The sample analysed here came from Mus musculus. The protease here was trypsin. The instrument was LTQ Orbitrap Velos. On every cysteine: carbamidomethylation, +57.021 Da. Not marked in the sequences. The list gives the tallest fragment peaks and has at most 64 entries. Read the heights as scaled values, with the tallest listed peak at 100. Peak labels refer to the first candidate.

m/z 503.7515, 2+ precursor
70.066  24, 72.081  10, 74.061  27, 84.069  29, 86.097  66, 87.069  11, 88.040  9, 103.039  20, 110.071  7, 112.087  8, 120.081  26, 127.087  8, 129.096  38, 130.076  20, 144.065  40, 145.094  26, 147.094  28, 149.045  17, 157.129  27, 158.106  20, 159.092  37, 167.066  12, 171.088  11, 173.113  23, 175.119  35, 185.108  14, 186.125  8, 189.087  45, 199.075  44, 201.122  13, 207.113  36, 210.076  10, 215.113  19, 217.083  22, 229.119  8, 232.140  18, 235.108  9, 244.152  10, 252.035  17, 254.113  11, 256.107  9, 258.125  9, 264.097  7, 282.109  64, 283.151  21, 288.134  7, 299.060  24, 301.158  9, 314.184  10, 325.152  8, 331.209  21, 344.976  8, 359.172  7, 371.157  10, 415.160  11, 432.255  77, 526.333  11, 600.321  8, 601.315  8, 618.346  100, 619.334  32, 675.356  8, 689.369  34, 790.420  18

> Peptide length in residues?
A total of 9 residues.

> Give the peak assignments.
72.081 imm. V, 74.061 imm. T, 88.040 a1+, 112.087 imm. R-NH3, 159.092 imm. W, 175.119 y1+, 189.087 a2+, 215.113 y2-NH3+, 217.083 b2+, 232.140 y2+, 301.158 y5-NH3++, 314.184 y3-NH3+, 331.209 y3+, 359.172 internal TAW, 371.157 b4-H2O+, 432.255 y4+, 600.321 y5-H2O+, 601.315 y5-NH3+, 689.369 y6+, 790.420 y7+

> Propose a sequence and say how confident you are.
DTTAWTVGR [confident]

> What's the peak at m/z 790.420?
The peak at m/z 790.420 comes from y7+, that is, the last 7 residues (TAWTVGR), charge 1+.